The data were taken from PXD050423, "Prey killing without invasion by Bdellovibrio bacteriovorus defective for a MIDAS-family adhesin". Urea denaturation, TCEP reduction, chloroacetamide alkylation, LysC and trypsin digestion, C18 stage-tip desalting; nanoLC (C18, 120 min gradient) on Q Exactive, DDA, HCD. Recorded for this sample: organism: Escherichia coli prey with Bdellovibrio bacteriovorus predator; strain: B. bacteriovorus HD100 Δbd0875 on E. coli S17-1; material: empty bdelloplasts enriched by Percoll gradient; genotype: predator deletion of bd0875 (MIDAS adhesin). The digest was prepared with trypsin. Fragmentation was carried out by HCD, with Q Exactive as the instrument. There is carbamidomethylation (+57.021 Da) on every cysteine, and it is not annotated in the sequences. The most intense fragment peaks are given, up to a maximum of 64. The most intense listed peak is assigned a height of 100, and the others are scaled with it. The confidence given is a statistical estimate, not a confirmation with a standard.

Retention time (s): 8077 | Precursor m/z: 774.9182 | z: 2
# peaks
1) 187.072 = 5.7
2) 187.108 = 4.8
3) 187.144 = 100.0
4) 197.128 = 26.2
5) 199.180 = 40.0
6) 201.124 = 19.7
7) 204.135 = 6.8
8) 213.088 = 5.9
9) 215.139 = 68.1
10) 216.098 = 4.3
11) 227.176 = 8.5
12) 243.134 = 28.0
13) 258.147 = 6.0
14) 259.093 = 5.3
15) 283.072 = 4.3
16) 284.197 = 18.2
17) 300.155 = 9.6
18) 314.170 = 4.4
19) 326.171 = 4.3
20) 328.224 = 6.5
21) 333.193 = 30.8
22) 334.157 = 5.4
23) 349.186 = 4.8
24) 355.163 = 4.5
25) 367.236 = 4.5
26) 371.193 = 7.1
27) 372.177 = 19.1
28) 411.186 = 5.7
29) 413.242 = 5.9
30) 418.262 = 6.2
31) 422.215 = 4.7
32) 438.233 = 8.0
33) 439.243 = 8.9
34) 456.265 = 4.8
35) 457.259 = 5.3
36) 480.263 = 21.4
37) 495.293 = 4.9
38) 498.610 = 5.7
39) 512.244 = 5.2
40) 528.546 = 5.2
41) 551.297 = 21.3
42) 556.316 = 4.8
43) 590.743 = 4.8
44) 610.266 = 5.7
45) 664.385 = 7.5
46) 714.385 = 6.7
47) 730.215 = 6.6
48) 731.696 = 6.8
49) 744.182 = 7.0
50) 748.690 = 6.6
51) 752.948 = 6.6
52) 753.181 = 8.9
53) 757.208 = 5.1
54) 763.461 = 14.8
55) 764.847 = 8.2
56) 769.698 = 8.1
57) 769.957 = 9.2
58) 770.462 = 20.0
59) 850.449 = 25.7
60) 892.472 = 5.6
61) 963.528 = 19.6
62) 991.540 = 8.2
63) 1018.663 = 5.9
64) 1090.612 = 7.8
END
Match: TILEELGEIAFWK
Estimated probability: 99%
Alternative assignments: none
Calculated mass: 1547.8235 Da | Precursor error: -1.1 ppm | Explained intensity: 61% | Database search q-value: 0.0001
Interpreted peaks: 187.072: internal GE, 187.144: a2, 197.128: b2-H2O, 199.180: internal IL-CO, 215.139: b2, 227.176: internal IL, 243.134: internal LE, 259.093: internal EE, 300.155: internal ELG, 314.170: internal EIA, 328.224: b3, 333.193: y2, 334.157: internal FW, 371.193: internal GEIA, 372.177: internal LEE, 413.242: internal LGEI, 457.259: b4, 480.263: y3, 551.297: y4, 664.385: y5, 850.449: y7, 963.528: y8